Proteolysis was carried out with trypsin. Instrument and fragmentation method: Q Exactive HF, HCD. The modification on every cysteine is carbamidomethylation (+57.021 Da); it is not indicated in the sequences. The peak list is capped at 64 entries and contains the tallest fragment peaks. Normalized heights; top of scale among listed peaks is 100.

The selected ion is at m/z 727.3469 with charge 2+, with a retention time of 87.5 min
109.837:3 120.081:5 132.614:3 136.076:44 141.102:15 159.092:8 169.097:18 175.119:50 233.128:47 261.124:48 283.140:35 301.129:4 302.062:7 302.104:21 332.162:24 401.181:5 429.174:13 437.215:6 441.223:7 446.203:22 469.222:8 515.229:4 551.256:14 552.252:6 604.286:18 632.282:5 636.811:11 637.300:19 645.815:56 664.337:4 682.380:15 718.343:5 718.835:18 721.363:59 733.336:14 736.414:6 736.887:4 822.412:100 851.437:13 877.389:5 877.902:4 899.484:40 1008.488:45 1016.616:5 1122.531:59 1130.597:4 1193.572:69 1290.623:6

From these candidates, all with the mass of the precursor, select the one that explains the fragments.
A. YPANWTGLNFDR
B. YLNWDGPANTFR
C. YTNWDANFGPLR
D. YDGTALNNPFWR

Candidate A. Totals of matched b and y ions: 16 for A, 3 for B, 3 for C and 3 for D.

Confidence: 0.99
Assignments: y1 = 175.119; y3 = 437.215; y4 = 551.256; y5 = 664.337; y6 = 721.363; y7 = 822.412; y8 = 1008.488; y9 = 1122.531; y10 = 1193.572; y11 = 1290.623; y11++ = 645.815; b2 = 261.124; b3 = 332.162; b4 = 446.203; b5 = 632.282; b6 = 733.336; y11-H2O++ = 636.811; y11-NH3++ = 637.300; b4-NH3 = 429.174; a2 = 233.128; a5 = 604.286; precursor-H2O++ = 718.343; precursor-NH3++ = 718.835; int PA-CO = 141.102; int PA = 169.097; int PAN = 283.140; int NW = 301.129; int PANW = 469.222; F immonium = 120.081; Y immonium = 136.076; W immonium = 159.092